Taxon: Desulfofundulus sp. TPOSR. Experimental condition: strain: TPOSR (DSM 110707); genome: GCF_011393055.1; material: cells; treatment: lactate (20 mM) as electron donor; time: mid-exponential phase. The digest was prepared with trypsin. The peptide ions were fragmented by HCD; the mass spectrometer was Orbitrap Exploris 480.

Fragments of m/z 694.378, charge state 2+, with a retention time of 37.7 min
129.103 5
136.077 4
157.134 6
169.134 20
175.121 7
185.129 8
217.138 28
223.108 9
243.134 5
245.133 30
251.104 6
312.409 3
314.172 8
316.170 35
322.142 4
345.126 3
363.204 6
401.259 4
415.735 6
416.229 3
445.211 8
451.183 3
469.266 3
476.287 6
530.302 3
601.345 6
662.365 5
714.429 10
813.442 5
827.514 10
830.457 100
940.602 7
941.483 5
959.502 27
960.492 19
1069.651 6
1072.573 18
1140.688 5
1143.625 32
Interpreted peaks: y1 +R at 175.121 | y3 +TS at 363.204 | y4 +I at 476.287 | y5 +W at 662.365 | y7 +PA at 830.457 | y7^2 at 415.735 | y8 +E at 959.502 | y9 +L at 1072.573 | y10 +A at 1143.625 | b2 +LM at 245.133 | b3 +A at 316.170 | y7-NH3 at 813.442 | y8-H2O at 941.483 | a2 at 217.138 | internal-AL-CO at 157.134 | internal-AL at 185.129 | internal-LE at 243.134 | internal-ALE at 314.172
Rank 1: LMALEPAWITSR [firm, 99%]
Modified residues: none
Intensity explained: 71%
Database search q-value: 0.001
From protein: Large ribosomal subunit protein uL16 (rplP, A0A1M6G8I8)
Protein positions: 35-46
Precursor neutral mass: 1386.741 Da
Residues the ladder does not order: L1-M2, P6-A7, T10-S11